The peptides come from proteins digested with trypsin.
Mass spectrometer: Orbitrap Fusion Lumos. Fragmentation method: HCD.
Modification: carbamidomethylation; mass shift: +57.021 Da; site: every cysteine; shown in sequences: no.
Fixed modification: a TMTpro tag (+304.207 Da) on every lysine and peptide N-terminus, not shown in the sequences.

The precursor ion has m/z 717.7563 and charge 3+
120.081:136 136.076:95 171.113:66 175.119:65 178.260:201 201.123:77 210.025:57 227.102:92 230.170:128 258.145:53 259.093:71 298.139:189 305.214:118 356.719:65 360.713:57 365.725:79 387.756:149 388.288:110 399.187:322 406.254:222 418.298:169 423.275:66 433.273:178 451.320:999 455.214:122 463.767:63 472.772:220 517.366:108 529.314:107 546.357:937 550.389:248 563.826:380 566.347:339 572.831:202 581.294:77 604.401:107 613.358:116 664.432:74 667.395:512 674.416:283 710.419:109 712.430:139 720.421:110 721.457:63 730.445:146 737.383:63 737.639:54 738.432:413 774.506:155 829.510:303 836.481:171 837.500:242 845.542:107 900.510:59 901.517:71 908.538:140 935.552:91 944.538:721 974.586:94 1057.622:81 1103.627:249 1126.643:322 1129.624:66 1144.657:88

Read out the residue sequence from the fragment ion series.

Neutral mass 2150.247 Da (precursor m/z 717.7563, 3+).

y ladder, starting at 19.018 for water plus a proton, read from the C-terminus:
y1 451.320: +432.302 = K(+304.21)
y2 566.347: +115.027 = D
y3 667.395: +101.048 = T
y4 738.432: +71.037 = A
y5 837.500: +99.068 = V
y6 908.538: +71.038 = A
Taking the last y ion from MH+ leaves 1242.72 = an unassigned stretch

Starting from a proton (1.007), the b series reads from the N-terminus:
b1 433.273: +432.266 = Q with the terminal +304.21
b2 546.357: +113.084 = L/I
b4 730.445: +184.088 = a mass that would fit P + S
b5 829.510: +99.065 = V
b6 944.538: +115.028 = D
b7 1057.622: +113.084 = L/I
b8 1144.657: +87.035 = S

Across the two ladders, b 1144.657 to the complement of y 908.538: 99.07 = V

That gives QL<gap 184.088>VDLSVAVATDK; these steps do not settle the rest. Any L could be I.

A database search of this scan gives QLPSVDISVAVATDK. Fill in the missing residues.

- PS: calculated 184.085, observed 184.088
The peptide's calculated mass is 2150.244 Da.

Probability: 99%
Annotated peaks:
internal VA 171.113
internal IS 201.123
internal SVA 258.145
tag ion 305.214
y4-H2O++ 360.713
internal PSVD 399.187
b1 433.273
y1 451.320
b2 546.357
y2 566.347
y3 667.395
b4-H2O 712.430
y4-H2O 720.421
b4 730.445
y4 738.432
b5 829.510
y5 837.500
y6 908.538
b6 944.538
b7 1057.622
b8-H2O 1126.643
b8 1144.657